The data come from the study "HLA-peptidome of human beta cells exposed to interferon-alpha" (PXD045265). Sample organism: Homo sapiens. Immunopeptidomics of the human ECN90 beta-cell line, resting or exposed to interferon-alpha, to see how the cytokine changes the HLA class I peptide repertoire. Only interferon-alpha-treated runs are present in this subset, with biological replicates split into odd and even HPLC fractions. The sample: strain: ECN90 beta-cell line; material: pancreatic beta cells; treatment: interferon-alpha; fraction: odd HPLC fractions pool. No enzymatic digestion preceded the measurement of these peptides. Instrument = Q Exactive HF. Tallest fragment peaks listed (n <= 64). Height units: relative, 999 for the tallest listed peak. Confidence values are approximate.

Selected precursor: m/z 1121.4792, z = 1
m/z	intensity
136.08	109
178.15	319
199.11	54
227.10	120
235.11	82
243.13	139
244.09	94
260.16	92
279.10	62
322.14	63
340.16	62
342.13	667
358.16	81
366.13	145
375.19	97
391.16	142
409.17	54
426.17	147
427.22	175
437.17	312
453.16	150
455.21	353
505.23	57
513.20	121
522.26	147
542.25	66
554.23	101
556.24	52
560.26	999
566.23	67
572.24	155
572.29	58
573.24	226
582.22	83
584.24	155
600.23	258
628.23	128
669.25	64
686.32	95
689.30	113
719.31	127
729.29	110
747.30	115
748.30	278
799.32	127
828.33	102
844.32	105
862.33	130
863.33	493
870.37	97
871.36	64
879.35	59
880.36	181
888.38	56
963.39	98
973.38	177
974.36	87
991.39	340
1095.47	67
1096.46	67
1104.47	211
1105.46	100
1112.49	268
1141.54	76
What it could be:
1) YASDYFDQL, confident, 99%
Precursor mass error: +0.6 ppm | Matched intensity: 28% | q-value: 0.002 | Protein's organism: Homo sapiens | Measured neutral mass: 1120.472 Da | Order taken from the database: Y1-A2, Q8-L9
Fragment matches: {"y2+": 260.16, "y3+": 375.19, "y4+": 522.26, "b2+": 235.11, "b3+": 322.14, "b4+": 437.17, "b5+": 600.23, "b6+": 747.30, "b7+": 862.33, "y4-NH3+": 505.23, "b5-H2O+": 582.22, "b6-H2O+": 729.29, "b7-H2O+": 844.32, "a4+": 409.17, "a5+": 572.24, "a6+": 719.31, "internal-SDY": 366.13, "internal-FDQ": 391.16, "internal-DYF": 426.17, "internal-SDYF": 513.20, "internal-YFDQ": 554.23, "immonium Y": 136.08}